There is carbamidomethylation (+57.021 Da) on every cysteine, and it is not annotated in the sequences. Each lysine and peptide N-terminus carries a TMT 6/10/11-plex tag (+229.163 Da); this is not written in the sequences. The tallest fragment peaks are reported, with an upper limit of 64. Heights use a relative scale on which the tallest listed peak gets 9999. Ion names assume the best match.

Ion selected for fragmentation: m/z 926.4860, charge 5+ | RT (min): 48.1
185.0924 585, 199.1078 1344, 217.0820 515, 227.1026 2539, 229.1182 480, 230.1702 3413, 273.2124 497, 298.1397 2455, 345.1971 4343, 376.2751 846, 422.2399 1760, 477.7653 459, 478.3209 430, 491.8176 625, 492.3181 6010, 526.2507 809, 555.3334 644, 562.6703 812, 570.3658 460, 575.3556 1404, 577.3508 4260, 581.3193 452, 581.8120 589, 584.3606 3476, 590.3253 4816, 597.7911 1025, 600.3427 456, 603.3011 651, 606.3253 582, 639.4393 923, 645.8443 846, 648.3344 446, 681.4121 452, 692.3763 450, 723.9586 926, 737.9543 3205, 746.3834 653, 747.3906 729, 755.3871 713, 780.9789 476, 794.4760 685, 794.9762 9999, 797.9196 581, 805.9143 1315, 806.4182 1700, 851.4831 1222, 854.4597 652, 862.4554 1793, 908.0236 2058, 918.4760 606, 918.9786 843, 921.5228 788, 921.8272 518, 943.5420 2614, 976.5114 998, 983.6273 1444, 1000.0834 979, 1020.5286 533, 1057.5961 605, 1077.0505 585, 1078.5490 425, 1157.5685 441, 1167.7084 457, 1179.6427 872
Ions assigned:
* 376.2751 = y1
* 577.3508 = y4
* 692.3763 = y5
* 1179.6427 = y9
* 590.3253 = y9(2+)
* 755.3871 = y11(2+)
* 805.9143 = y12(2+)
* 862.4554 = y13(2+)
* 976.5114 = y15(2+)
* 1077.0505 = y17(2+)
* 345.1971 = b1
* 555.3334 = b3
* 983.6273 = b5
* 492.3181 = b5(2+)
* 1167.7084 = b7
* 584.3606 = b7(2+)
* 681.4121 = b9(2+)
* 737.9543 = b10(2+)
* 794.9762 = b11(2+)
* 908.0236 = b13(2+)
* 943.5420 = b14(2+)
* 1000.0834 = b15(2+)
* 1057.5961 = b16(2+)
* 581.3193 = y9-H2O(2+)
* 581.8120 = y9-NH3(2+)
* 645.8443 = y10-NH3(2+)
* 746.3834 = y11-H2O(2+)
* 575.3556 = b7-H2O(2+)
* 185.0924 = int. PS
* 199.1078 = int. PE-CO
* 217.0820 = int. DT
* 227.1026 = int. PE
* 229.1182 = int. ID
* 298.1397 = int. PEA
* 422.2399 = int. PPIN
* 526.2507 = int. PEAID
* 603.3011 = int. PPRHD
* 606.3253 = int. PSPPIN
* 639.4393 = int. PIAK
* 648.3344 = int. PPINPE
* 230.1702 = whole tag
* 806.4182 = y12(2+) M+1
Sequences that fit:
1) DPIAKPSPPINPEAIDTTCNSVELTW[Oxidation]QPPRHDGGSK (confidence 65%)

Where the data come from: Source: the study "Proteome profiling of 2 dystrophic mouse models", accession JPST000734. The biological source of the sample is Mus musculus. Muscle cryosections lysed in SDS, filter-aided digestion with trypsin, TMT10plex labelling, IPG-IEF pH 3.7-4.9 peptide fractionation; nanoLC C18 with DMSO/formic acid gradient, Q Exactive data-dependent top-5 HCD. Sample details: strain: C57BL/6 background; material: tibialis anterior muscle; health: mixed: healthy and Duchenne muscular dystrophy models; multiplexed genotypes: wild type, mdx, mdx52 (3 mice each); fraction: IEF fraction 67. Digestion protease: trypsin. Instrument = Q Exactive; fragmentation = HCD.